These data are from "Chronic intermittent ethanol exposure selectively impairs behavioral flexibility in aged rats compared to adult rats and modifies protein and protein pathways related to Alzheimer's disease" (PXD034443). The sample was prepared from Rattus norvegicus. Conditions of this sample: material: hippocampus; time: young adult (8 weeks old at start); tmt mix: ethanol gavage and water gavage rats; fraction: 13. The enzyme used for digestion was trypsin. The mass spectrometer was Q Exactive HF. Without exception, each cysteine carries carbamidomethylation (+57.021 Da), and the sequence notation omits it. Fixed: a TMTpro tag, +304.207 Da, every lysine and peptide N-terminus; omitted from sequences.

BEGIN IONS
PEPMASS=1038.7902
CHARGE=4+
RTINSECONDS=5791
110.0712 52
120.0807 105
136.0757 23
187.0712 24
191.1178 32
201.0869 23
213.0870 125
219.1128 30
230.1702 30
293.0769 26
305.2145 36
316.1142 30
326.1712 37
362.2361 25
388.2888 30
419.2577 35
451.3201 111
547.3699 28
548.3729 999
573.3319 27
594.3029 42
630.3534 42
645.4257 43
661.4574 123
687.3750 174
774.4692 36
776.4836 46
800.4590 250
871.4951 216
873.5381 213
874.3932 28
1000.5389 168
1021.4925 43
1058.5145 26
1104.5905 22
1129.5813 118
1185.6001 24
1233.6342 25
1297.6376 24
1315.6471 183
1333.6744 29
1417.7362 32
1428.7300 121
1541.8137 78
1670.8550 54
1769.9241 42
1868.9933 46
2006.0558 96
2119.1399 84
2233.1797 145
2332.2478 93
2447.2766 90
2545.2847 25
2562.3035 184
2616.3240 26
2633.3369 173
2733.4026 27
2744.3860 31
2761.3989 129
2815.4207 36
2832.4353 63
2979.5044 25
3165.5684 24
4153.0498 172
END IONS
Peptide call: GGPGGGLAEEGELIEVVHLNVDDAQAFADNPDIPK
Confidence in the match: 0.99
Close rivals: none close
Chemical formula: C170[13C]14H289N43[15N]4O61 | Error: +0.2 ppm | Matched intensity: 88% | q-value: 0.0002 | Species: Rattus norvegicus | Precursor neutral mass: 4151.132 Da | Stretches of unproven order: P3-G4, G11-E12, A28-D29
Labelled peaks:
* 110.07 = Imm-H
* 120.08 = Imm-F
* 187.07 = internal-EG
* 191.12 = internal-AF-CO
* 201.09 = internal-AE
* 213.09 = internal-PD
* 219.11 = internal-AF
* 305.21 = intact tag
* 316.11 = internal-EEG
* 326.17 = internal-PDI
* 362.24 = b_1
* 419.26 = b_2
* 451.32 = y_1
* 548.37 = y_2
* 573.33 = b_4
* 630.35 = b_5
* 661.46 = y_3
* 687.38 = b_6
* 776.48 = y_4
* 800.46 = b_7
* 871.50 = b_8
* 873.54 = y_5
* 1000.54 = b_9
* 1129.58 = b_10
* 1297.64 = b_12-H2O
* 1315.65 = b_12
* 1428.73 = b_13
* 1541.81 = b_14
* 1670.86 = b_15
* 1769.92 = b_16
* 1868.99 = b_17
* 2006.06 = b_18
* 2119.14 = b_19
* 2233.18 = b_20
* 2332.25 = b_21
* 2447.28 = b_22
* 2545.28 = b_23-NH3
* 2562.30 = b_23
* 2616.32 = b_24-NH3
* 2633.34 = b_24
* 2733.40 = a_25
* 2744.39 = b_25-NH3
* 2761.40 = b_25
* 2815.42 = b_26-NH3
* 2832.44 = b_26
* 2979.50 = b_27
* 3165.57 = b_29